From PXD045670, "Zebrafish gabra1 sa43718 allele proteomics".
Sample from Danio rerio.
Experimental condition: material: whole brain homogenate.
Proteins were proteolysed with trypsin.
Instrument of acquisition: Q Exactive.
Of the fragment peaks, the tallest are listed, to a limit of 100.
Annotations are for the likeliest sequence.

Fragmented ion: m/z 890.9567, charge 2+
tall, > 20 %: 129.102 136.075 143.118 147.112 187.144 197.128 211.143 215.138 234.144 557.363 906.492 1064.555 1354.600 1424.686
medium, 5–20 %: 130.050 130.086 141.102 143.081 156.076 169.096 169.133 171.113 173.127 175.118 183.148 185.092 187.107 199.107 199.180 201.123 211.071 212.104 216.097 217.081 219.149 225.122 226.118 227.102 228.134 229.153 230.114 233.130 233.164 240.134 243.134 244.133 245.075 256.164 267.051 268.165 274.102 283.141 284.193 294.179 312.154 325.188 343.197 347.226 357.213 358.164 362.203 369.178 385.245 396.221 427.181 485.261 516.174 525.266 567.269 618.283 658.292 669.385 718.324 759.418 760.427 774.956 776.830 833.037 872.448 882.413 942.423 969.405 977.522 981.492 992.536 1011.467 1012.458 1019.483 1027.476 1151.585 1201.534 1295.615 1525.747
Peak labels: y1-18 (129.102); y1-17 (130.086); b2 (143.081); y1 (147.112); y2 (234.144); b3 (256.164); TGD internal (274.102); ALTG internal (343.197); y3 (347.226); b4 (357.213); b5-18 (396.221); y5 (557.363); y7 (759.418); y8 (906.492); y9 (977.522); y10 (1064.555); y11 (1151.585); y14 (1424.686); y15 (1525.747)
Putative peptide: AALTGDTSSAFSDPLISK, very strong, 99%
Mods: none
Share of listed intensity explained: 32%
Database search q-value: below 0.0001
Protein: Small ribosomal subunit protein uS7m (mrps7, Q498Z6)
Residues: 62-79
Species: Danio rerio
Observed mass: 1779.899 Da